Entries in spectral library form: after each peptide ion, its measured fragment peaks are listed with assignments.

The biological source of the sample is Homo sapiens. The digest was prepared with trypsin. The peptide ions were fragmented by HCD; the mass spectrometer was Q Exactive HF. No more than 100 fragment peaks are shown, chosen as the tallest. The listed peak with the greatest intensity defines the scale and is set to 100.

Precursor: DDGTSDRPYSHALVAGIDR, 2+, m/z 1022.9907
pic 157.1085 intensité 1 "y1-H2O"
pic 175.1188 intensité 28 "y1"
pic 216.1332 intensité 1
pic 244.0925 intensité 2
pic 244.1281 intensité 1
pic 290.1454 intensité 1 "y2"
pic 310.1766 intensité 1
pic 357.1772 intensité 7 "internal AGID"
pic 358.1731 intensité 3
pic 423.2611 intensité 4
pic 459.2175 intensité 1
pic 460.2511 intensité 2 "y4"
pic 470.1885 intensité 1
pic 470.2611 intensité 2
pic 487.2152 intensité 16
pic 531.2877 intensité 3 "y5"
pic 536.3452 intensité 3
pic 572.3024 intensité 2
pic 582.2855 intensité 2
pic 583.2683 intensité 3
pic 600.2983 intensité 20
pic 630.3549 intensité 2 "y6"
pic 651.7719 intensité 4 "b12^2"
pic 664.3770 intensité 1
pic 665.3804 intensité 1
pic 708.3072 intensité 2 "b13^2"
pic 713.3820 intensité 7
pic 719.3859 intensité 2 "y13-NH3^2"
pic 727.8964 intensité 45 "y13^2"
pic 743.4367 intensité 2 "y7"
pic 747.2914 intensité 8 "b7"
pic 757.8502 intensité 2 "b14^2"
pic 763.4412 intensité 2
pic 779.4271 intensité 3
pic 793.3618 intensité 2 "b15^2"
pic 814.4772 intensité 2 "y8"
pic 821.8798 intensité 3 "b16^2"
pic 822.3688 intensité 1
pic 828.9158 intensité 1 "y15^2"
pic 868.3968 intensité 1
pic 878.4271 intensité 1 "b17^2"
pic 885.9462 intensité 1
pic 898.9555 intensité 3 "y17-H2O^2"
pic 899.4539 intensité 6 "y17-NH3^2"
pic 899.9446 intensité 2
pic 907.9604 intensité 100 "y17^2"
pic 935.9316 intensité 2 "b18^2"
pic 951.5259 intensité 2 "y9"
pic 956.4732 intensité 2 "y18-H2O^2"
pic 956.9630 intensité 3 "y18-NH3^2"
pic 965.4737 intensité 49 "y18^2"
pic 983.4787 intensité 3
pic 992.4733 intensité 3
pic 992.9723 intensité 6
pic 994.4501 intensité 1
pic 1000.9664 intensité 5
pic 1004.5228 intensité 1
pic 1004.9843 intensité 3
pic 1005.4730 intensité 6
pic 1007.9794 intensité 2
pic 1013.9810 intensité 28 "precursor-H2O^2"
pic 1014.4763 intensité 49 "precursor-NH3^2"
pic 1038.5636 intensité 1 "y10"
pic 1231.4934 intensité 1 "b11"
pic 1280.6793 intensité 2 "y12-H2O"
pic 1298.6836 intensité 15 "y12"
pic 1302.5265 intensité 1 "b12"
pic 1415.6392 intensité 1 "b13"
pic 1514.7002 intensité 3 "b14"
pic 1585.7384 intensité 1 "b15"
pic 1640.8055 intensité 3
pic 1755.8379 intensité 2 "b17"
pic 1870.8691 intensité 24 "b18"
pic 1871.8429 intensité 15
pic 1888.8851 intensité 3
pic 1889.8384 intensité 1
Confidence: 99%

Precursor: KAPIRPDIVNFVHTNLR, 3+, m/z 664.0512
pic 143.1176 intensité 2
pic 155.1183 intensité 7
pic 157.1340 intensité 2
pic 159.0925 intensité 3
pic 173.1292 intensité 2
pic 175.1192 intensité 11 "y1"
pic 182.1290 intensité 4 "b2-H2O"
pic 183.1138 intensité 5 "b2-NH3"
pic 200.1398 intensité 9 "b2"
pic 205.4318 intensité 2
pic 205.4521 intensité 3
pic 205.4707 intensité 5
pic 214.1146 intensité 3
pic 234.1226 intensité 3
pic 237.1311 intensité 2
pic 265.1214 intensité 2
pic 303.4016 intensité 6
pic 311.6761 intensité 5 "y5-H2O^2"
pic 320.6801 intensité 17 "y5^2"
pic 358.8609 intensité 3
pic 370.2183 intensité 4 "y6^2"
pic 381.2198 intensité 3 "b7-NH3^2"
pic 389.7344 intensité 7 "b7^2"
pic 402.2475 intensité 6 "y3"
pic 424.1838 intensité 3
pic 432.2706 intensité 2
pic 443.7466 intensité 3 "y7^2"
pic 446.2743 intensité 2 "b8^2"
pic 453.2669 intensité 6
pic 481.8100 intensité 4
pic 495.8066 intensité 5 "b9^2"
pic 500.7691 intensité 4 "y8^2"
pic 501.2778 intensité 4
pic 503.2956 intensité 24 "y4"
pic 526.7986 intensité 3
pic 552.8310 intensité 15 "b10^2"
pic 562.3037 intensité 3
pic 579.3234 intensité 10 "internal PIRPD"
pic 591.9951 intensité 3
pic 597.6774 intensité 10 "y15^3"
pic 607.3137 intensité 5
pic 612.3658 intensité 7
pic 615.8304 intensité 4
pic 621.6871 intensité 4
pic 623.3261 intensité 4 "y5-NH3"
pic 626.3670 intensité 12 "b11^2"
pic 640.3529 intensité 64 "y5"
pic 650.3663 intensité 4
pic 652.7032 intensité 4
pic 653.0311 intensité 5
pic 658.3762 intensité 17 "precursor-NH3^3"
pic 661.9018 intensité 4
pic 692.4062 intensité 6 "internal PIRPDI"
pic 736.3879 intensité 3
pic 739.4243 intensité 25 "y6"
pic 778.4536 intensité 9 "b7"
pic 791.4755 intensité 6
pic 874.4995 intensité 4 "b8-NH3"
pic 878.4864 intensité 3
pic 886.4885 intensité 13 "y7"
pic 887.4973 intensité 18 "y15-NH3^2"
pic 891.5453 intensité 7 "b8"
pic 896.0061 intensité 100 "y15^2"
pic 905.5137 intensité 9
pic 922.5276 intensité 4 "y16-H2O^2"
pic 923.0067 intensité 8 "y16-NH3^2"
pic 931.5251 intensité 34 "y16^2"
pic 936.4937 intensité 3
pic 937.0193 intensité 3
pic 990.6320 intensité 5
pic 1000.5363 intensité 21 "y8"
pic 1052.5920 intensité 5
pic 1053.5798 intensité 3
pic 1099.5911 intensité 4 "y9"
pic 1104.6440 intensité 11 "b10"
pic 1151.6497 intensité 3
pic 1152.6743 intensité 4
pic 1212.6832 intensité 7 "y10"
pic 1223.7291 intensité 6 "a11"
pic 1251.7205 intensité 6 "b11"
pic 1322.7855 intensité 4
pic 1334.7770 intensité 4
pic 1350.7878 intensité 7 "b12"
pic 1424.7815 intensité 5 "y12"
Confidence: 99%

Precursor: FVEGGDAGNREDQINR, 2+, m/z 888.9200
pic 136.0618 intensité 1
pic 147.1127 intensité 1
pic 152.0566 intensité 3
pic 157.1081 intensité 1 "y1-H2O"
pic 158.0933 intensité 2 "y1-NH3"
pic 175.1192 intensité 20 "y1"
pic 200.9550 intensité 1
pic 205.4501 intensité 2
pic 205.4688 intensité 3
pic 205.4876 intensité 2
pic 212.0646 intensité 2
pic 219.1493 intensité 19 "a2"
pic 247.1452 intensité 9 "b2"
pic 255.1085 intensité 2
pic 272.1358 intensité 7 "y2-NH3"
pic 289.1616 intensité 4 "y2"
pic 291.0162 intensité 2
pic 303.4049 intensité 4
pic 376.1875 intensité 2 "b3"
pic 392.4115 intensité 1
pic 402.2457 intensité 3 "y3"
pic 504.1697 intensité 1
pic 509.9277 intensité 1
pic 512.2910 intensité 2 "y4-H2O"
pic 513.2811 intensité 3 "y4-NH3"
pic 514.2509 intensité 2 "y8-NH3^2"
pic 530.3055 intensité 56 "y4"
pic 551.2727 intensité 2 "y9^2"
pic 551.7689 intensité 2
pic 577.7811 intensité 2 "y10-H2O^2"
pic 578.2791 intensité 5 "y10-NH3^2"
pic 586.7924 intensité 100 "y10^2"
pic 591.7862 intensité 2
pic 635.3021 intensité 2 "y11-H2O^2"
pic 635.7944 intensité 2 "y11-NH3^2"
pic 636.2863 intensité 1
pic 643.2761 intensité 4
pic 644.3023 intensité 3 "y11^2"
pic 645.3325 intensité 8 "y5"
pic 692.8218 intensité 3 "y13-NH3^2"
pic 693.3094 intensité 2
pic 701.1884 intensité 2
pic 701.3268 intensité 30 "y13^2"
pic 757.3380 intensité 4 "y6-NH3"
pic 761.3289 intensité 3
pic 765.8461 intensité 5 "y14^2"
pic 774.3725 intensité 5 "y6"
pic 815.3769 intensité 1 "y15^2"
pic 825.4509 intensité 8
pic 857.4007 intensité 2
pic 857.9053 intensité 4
pic 859.9143 intensité 2
pic 866.9164 intensité 4
pic 867.9011 intensité 5
pic 871.4121 intensité 10
pic 871.8926 intensité 5
pic 872.3926 intensité 8
pic 879.9130 intensité 16 "precursor-H2O^2"
pic 880.4071 intensité 41 "precursor-NH3^2"
pic 913.4543 intensité 3 "y7-NH3"
pic 998.4723 intensité 2
pic 1003.4554 intensité 3 "b10"
pic 1067.4998 intensité 2
pic 1084.5131 intensité 6 "y9-NH3"
pic 1132.5094 intensité 4 "b11"
pic 1133.4974 intensité 4
pic 1150.5291 intensité 2
pic 1155.5535 intensité 4 "y10-NH3"
pic 1172.5654 intensité 2 "y10"
pic 1175.5562 intensité 2
pic 1227.5350 intensité 2
pic 1230.5055 intensité 2 "b12-NH3"
pic 1247.5277 intensité 49 "b12"
pic 1270.5831 intensité 2 "y11-NH3"
pic 1341.6171 intensité 2
pic 1375.5876 intensité 4 "b13"
pic 1376.5898 intensité 4 "b13 13C"
pic 1384.6262 intensité 7 "y13-NH3"
pic 1401.6895 intensité 2
pic 1470.6576 intensité 2 "b14-H2O"
pic 1488.6864 intensité 3 "b14"
pic 1489.6735 intensité 3
pic 1495.6696 intensité 2
pic 1496.6512 intensité 2
pic 1505.6970 intensité 2
pic 1513.6821 intensité 7
pic 1602.7252 intensité 9 "b15"
pic 1620.7273 intensité 4
Confidence: 99%

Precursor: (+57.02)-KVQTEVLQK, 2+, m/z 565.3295
pic 84.0451 intensité 24 "immonium E-H2O"
pic 84.0814 intensité 68 "immonium K-NH3"
pic 86.0970 intensité 57 "immonium L/I"
pic 87.0558 intensité 5
pic 101.0712 intensité 13 "immonium Q"
pic 102.0554 intensité 24 "immonium E"
pic 110.0716 intensité 18
pic 112.0760 intensité 7
pic 112.0870 intensité 7
pic 120.0810 intensité 10
pic 127.0865 intensité 5
pic 129.1025 intensité 76 "y1-H2O"
pic 130.0866 intensité 16 "y1-NH3"
pic 136.0756 intensité 13
pic 141.0658 intensité 4
pic 141.1023 intensité 20
pic 143.1181 intensité 7
pic 147.1128 intensité 37 "y1"
pic 157.1087 intensité 5
pic 159.0766 intensité 8
pic 175.1192 intensité 27
pic 183.1127 intensité 6
pic 183.1497 intensité 7
pic 186.1239 intensité 34 "b1"
pic 187.0712 intensité 4
pic 199.1808 intensité 25
pic 201.1239 intensité 11
pic 204.1341 intensité 4
pic 215.1389 intensité 5
pic 216.0974 intensité 7
pic 226.1186 intensité 4
pic 226.1556 intensité 17
pic 227.1027 intensité 4
pic 227.1762 intensité 8
pic 228.1816 intensité 13
pic 232.1407 intensité 7
pic 240.1345 intensité 6
pic 241.0818 intensité 4
pic 244.1659 intensité 78 "y4^2"
pic 248.1614 intensité 10
pic 256.1771 intensité 32
pic 258.1443 intensité 9 "y2-NH3"
pic 272.1718 intensité 7
pic 275.1714 intensité 6 "y2"
pic 279.1348 intensité 12
pic 285.1925 intensité 4 "b2"
pic 290.1859 intensité 11
pic 303.1772 intensité 6
pic 303.3857 intensité 5
pic 318.1829 intensité 4
pic 388.2570 intensité 4 "y3"
pic 391.1962 intensité 4
pic 395.2278 intensité 6
pic 412.2564 intensité 18
pic 422.2514 intensité 30
pic 429.7090 intensité 5
pic 458.2227 intensité 10 "internal VQTE"
pic 494.2896 intensité 4
pic 507.2953 intensité 6
pic 516.3048 intensité 100
pic 525.3113 intensité 18
pic 533.2713 intensité 6
pic 534.3038 intensité 4
pic 546.2625 intensité 6
pic 547.3120 intensité 6
pic 556.2904 intensité 8
pic 556.8137 intensité 5 "precursor-NH3^2"
pic 562.2400 intensité 8
pic 571.3047 intensité 5
pic 602.3302 intensité 6
pic 610.3577 intensité 18
pic 615.3142 intensité 10
pic 617.3003 intensité 7
pic 620.3467 intensité 6
pic 672.3307 intensité 4
pic 674.3294 intensité 5
pic 679.2990 intensité 4
pic 700.3195 intensité 13
pic 707.3627 intensité 8
pic 714.3727 intensité 4
pic 717.4077 intensité 6 "y6"
pic 733.3403 intensité 4
pic 742.4001 intensité 7
pic 745.3602 intensité 8
pic 760.4586 intensité 11
pic 761.4488 intensité 4
pic 776.4330 intensité 13
pic 788.4433 intensité 31
pic 802.3820 intensité 10
pic 803.3757 intensité 4
pic 828.4568 intensité 10
pic 845.4726 intensité 18 "y7"
pic 846.4655 intensité 8
pic 855.4862 intensité 4 "b7"
pic 858.4129 intensité 8
pic 874.4063 intensité 11
pic 886.4153 intensité 18
pic 903.4279 intensité 33
pic 931.4670 intensité 4
pic 944.5419 intensité 16 "y8"
Confidence: 90%